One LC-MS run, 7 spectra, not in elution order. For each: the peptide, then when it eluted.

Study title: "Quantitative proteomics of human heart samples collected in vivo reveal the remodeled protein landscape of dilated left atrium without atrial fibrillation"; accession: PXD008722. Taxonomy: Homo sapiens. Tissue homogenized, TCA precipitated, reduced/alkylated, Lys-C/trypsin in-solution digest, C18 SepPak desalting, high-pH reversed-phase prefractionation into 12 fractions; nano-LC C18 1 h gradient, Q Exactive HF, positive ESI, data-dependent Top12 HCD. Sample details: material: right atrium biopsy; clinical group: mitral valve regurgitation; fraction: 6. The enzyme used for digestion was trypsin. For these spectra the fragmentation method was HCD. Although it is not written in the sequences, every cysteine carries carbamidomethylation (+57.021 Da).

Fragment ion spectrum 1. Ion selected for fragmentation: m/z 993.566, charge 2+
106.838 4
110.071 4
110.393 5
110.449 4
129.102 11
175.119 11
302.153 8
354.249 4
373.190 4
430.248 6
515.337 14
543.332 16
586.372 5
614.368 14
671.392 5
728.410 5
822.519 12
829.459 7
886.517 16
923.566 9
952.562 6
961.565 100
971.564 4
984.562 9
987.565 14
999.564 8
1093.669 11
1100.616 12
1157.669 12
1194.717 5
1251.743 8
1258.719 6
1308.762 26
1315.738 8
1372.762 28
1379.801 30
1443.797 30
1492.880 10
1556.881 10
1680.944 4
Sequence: KLGMIAGGTGITPM(ox)LQLIR
Reliability: 99%
Identified fragments: 175.119 [y1], 302.153 [internal LGM], 373.190 [internal GMIA], 430.248 [b4], 515.337 [a5], 543.332 [b5], 586.372 [a6], 614.368 [b6], 671.392 [b7], 728.410 [b8], 822.519 [y7-CH4SO], 829.459 [b9], 886.517 [y7], 923.566 [y8-CH4SO], 961.565 [prec-CH4SO^2], 971.564 [a11], 984.562 [prec-H2O^2], 987.565 [y8], 999.564 [b11], 1093.669 [y10-CH4SO], 1100.616 [b12], 1157.669 [y10], 1194.717 [y11-CH4SO], 1251.743 [y12-CH4SO], 1258.719 [y11], 1308.762 [y13-CH4SO], 1315.738 [y12], 1372.762 [y13], 1379.801 [y14-CH4SO], 1443.797 [y14], 1492.880 [y15-CH4SO], 1556.881 [y15], 1680.944 [y17-CH4SO]
RT: 50.3 min

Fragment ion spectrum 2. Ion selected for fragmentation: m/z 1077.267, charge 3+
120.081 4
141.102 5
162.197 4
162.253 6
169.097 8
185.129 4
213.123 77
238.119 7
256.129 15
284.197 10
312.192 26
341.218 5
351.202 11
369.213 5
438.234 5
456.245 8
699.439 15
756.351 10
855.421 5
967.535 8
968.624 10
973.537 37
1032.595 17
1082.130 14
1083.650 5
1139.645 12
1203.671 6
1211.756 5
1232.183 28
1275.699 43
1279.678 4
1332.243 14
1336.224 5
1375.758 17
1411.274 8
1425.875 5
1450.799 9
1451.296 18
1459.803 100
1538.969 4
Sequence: (ac)-AVVPASLSGQDVGSFAYLTIKDRIPQILTK
Reliability: 99%
Identified fragments: 120.081 [imm. F], 141.102 [internal PA-CO], 169.097 [internal PA], 185.129 [a2], 213.123 [b2], 238.119 [internal PAS-H2O], 256.129 [internal PAS], 284.197 [a3], 312.192 [b3], 341.218 [y6-H2O^2], 369.213 [internal PASL], 456.245 [internal PASLS], 699.439 [y6], 968.624 [y8], 973.537 [y27^3], 1032.595 [y18^2], 1082.130 [y19^2], 1083.650 [y9], 1139.645 [y20^2], 1203.671 [y21^2], 1211.756 [y10], 1232.183 [y22^2], 1275.699 [y23^2], 1332.243 [y24^2], 1375.758 [y25^2], 1411.274 [y26^2], 1425.875 [y12], 1450.799 [y27-H2O^2], 1451.296 [y27-NH3^2], 1459.803 [y27^2], 1538.969 [y13]
RT: 56.4 min

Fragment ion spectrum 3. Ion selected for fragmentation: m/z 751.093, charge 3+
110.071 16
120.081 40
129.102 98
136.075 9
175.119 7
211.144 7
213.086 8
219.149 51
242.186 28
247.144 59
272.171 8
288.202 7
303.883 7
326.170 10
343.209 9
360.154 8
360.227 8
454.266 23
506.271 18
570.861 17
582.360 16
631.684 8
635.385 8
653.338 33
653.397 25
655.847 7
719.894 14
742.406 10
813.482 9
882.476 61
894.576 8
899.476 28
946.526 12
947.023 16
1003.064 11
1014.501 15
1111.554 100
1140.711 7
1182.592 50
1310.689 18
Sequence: FVIKPIDKKAPDFVFYAPR
Reliability: 99%
Identified fragments: 120.081 [imm. F], 136.075 [imm. Y], 175.119 [y1], 211.144 [internal PI], 213.086 [internal PD], 219.149 [a2], 242.186 [internal IK], 247.144 [b2], 272.171 [y2], 326.170 [internal PID], 343.209 [y3], 360.154 [internal PDF], 360.227 [b3], 454.266 [internal KPID], 506.271 [y4], 570.861 [b10^2], 582.360 [internal PIDKK], 653.338 [y5], 653.397 [internal PIDKKA], 655.847 [y11^2], 719.894 [y12^2], 813.482 [b7], 882.476 [y15^2], 899.476 [y7], 946.526 [y16^2], 947.023 [y16^2 13C], 1003.064 [y17^2], 1014.501 [y8], 1111.554 [y9], 1140.711 [b10], 1182.592 [y10], 1310.689 [y11]
RT: 44.2 min

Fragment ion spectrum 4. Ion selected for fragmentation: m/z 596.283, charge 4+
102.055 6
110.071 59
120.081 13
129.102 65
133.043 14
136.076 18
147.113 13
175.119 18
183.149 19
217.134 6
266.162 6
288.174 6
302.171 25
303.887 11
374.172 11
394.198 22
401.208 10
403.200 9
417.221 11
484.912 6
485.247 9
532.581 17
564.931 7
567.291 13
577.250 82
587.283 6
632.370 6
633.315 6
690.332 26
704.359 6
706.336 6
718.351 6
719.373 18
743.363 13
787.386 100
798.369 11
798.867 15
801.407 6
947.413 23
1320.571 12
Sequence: HKLSHSDEKPFECPICNQR
Reliability: 99%
Identified fragments: 102.055 [imm. E], 110.071 [imm. H], 120.081 [imm. F], 133.043 [imm. C(cam)], 175.119 [y1], 266.162 [b2], 302.171 [b5^2], 374.172 [internal PFE], 394.198 [y6^2], 403.200 [b7^2], 417.221 [y3], 532.581 [b13^3], 564.931 [b14^3], 577.250 [y4], 690.332 [y5], 718.351 [b12^2], 787.386 [y6], 798.369 [b13^2], 798.867 [b13^2 13C], 947.413 [y7], 1320.571 [y10]
RT: 16.8 min

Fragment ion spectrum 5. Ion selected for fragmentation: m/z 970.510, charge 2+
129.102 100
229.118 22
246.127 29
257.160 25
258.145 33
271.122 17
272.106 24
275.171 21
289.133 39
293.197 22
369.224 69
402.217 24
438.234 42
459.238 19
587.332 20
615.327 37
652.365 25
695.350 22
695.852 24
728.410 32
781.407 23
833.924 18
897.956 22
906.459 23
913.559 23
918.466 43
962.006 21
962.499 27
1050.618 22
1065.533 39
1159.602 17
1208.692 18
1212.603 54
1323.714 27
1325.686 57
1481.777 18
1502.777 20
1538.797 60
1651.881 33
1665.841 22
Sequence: KCIGGVIFFHETLYQK
Reliability: 99%
Identified fragments: 129.102 [y1-H2O], 257.160 [y2-H2O], 258.145 [y2-NH3], 271.122 [b2-H2O], 272.106 [b2-NH3], 275.171 [y2], 289.133 [b2], 402.217 [b3], 438.234 [y3], 459.238 [b4], 587.332 [a6], 615.327 [b6], 652.365 [y5], 695.350 [b12^2], 695.852 [b12^2 13C], 728.410 [b7], 781.407 [y6], 906.459 [y15^2], 918.466 [y7], 1065.533 [y8], 1159.602 [b10], 1212.603 [y9], 1325.686 [y10], 1481.777 [y12], 1502.777 [b13], 1538.797 [y13], 1651.881 [y14], 1665.841 [b14]
RT: 40.8 min

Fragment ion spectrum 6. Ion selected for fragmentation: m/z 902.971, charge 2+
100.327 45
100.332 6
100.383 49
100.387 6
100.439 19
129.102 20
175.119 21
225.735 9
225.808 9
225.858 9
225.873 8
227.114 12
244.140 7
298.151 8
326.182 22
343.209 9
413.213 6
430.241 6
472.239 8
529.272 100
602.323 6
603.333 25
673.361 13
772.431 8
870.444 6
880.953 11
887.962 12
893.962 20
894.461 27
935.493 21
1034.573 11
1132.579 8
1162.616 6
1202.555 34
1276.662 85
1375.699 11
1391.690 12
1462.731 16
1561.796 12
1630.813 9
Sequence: SRAVDNQVYVATASPAR
Reliability: 99%
Identified fragments: 175.119 [y1], 227.114 [b2-NH3], 244.140 [b2], 298.151 [b3-NH3], 326.182 [y3-NH3], 343.209 [y3], 413.213 [y4-NH3], 430.241 [y4], 529.272 [b5], 602.323 [y6], 673.361 [y7], 772.431 [y8], 870.444 [b8], 893.962 [prec-H2O^2], 894.461 [prec-NH3^2], 935.493 [y9], 1034.573 [y10], 1132.579 [b10], 1162.616 [y11], 1276.662 [y12], 1375.699 [b13], 1391.690 [y13], 1462.731 [b14], 1561.796 [y15], 1630.813 [b16]
RT: 21.5 min

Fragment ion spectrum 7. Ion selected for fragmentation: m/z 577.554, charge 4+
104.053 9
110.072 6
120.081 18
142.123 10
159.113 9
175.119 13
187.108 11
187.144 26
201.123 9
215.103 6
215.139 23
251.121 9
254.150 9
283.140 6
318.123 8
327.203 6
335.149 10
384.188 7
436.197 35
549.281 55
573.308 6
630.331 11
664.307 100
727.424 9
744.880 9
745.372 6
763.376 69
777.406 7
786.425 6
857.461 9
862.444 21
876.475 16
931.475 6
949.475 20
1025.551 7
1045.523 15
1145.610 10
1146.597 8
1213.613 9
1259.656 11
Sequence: LTGMAFRVPTANVSVVDLTCR
Reliability: 99%
Identified fragments: 104.053 [imm. M], 120.081 [imm. F], 159.113 [internal VS-CO], 175.119 [y1], 187.108 [internal VS], 187.144 [a2], 215.103 [internal VD], 215.139 [b2], 254.150 [b3-H2O], 318.123 [y2-NH3], 335.149 [y2], 384.188 [internal PTAN], 436.197 [y3], 549.281 [y4], 573.308 [b11^2], 630.331 [b12^2], 664.307 [y5], 745.372 [y6-H2O], 763.376 [y6], 777.406 [b7], 862.444 [y7], 876.475 [b8], 949.475 [y8], 1145.610 [b11], 1259.656 [b12]
RT: 52.4 min